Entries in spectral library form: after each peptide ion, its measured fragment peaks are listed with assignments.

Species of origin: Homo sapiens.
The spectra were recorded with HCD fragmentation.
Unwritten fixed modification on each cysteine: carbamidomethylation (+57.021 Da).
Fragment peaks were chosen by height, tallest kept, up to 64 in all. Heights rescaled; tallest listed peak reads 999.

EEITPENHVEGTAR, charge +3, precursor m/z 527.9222
-----
110.072 / 44 imm. H
129.066 / 15
129.103 / 19
136.076 / 52
145.097 / 13
147.112 / 19
158.093 / 19 y1-NH3
159.077 / 42 internal GT
167.082 / 15
171.112 / 19 internal TP-CO
175.119 / 70 y1
187.144 / 77 internal IT-CO
195.076 / 44
199.107 / 78 internal TP
213.087 / 65
215.139 / 109 internal IT
227.103 / 68 internal PE
231.097 / 166 a2
241.082 / 108 b2-H2O
252.107 / 15 internal NH
259.092 / 172 b2
288.204 / 16
303.178 / 14
326.170 / 77
341.144 / 54 internal PEN
354.166 / 87 b3-H2O
370.515 / 162
371.179 / 13
385.201 / 62 y7²⁺
404.229 / 103 y4
433.711 / 16 y8-NH3²⁺
442.224 / 167 y8²⁺
450.208 / 44
455.214 / 138 b4-H2O
456.232 / 53
469.247 / 23
478.203 / 56 internal PENH
478.261 / 14
478.754 / 24
497.741 / 43 y9-H2O²⁺
498.235 / 44 y9-NH3²⁺
506.745 / 90 y9²⁺
512.232 / 20
515.260 / 16 y5-H2O
516.251 / 39
524.250 / 17
533.268 / 280 y5
537.762 / 14
546.266 / 18 y10-H2O²⁺
546.756 / 131 y10-NH3²⁺
555.270 / 999 y10²⁺
577.276 / 17 internal PENHV
583.781 / 24
596.788 / 47 y11-H2O²⁺
597.285 / 47 y11-NH3²⁺
605.794 / 297 y11²⁺
610.790 / 15
632.335 / 191 y6
761.389 / 15
769.398 / 130 y7
883.434 / 123 y8
935.414 / 16
1012.474 / 51 y9
1109.525 / 85 y10
-----
Certainty: 99%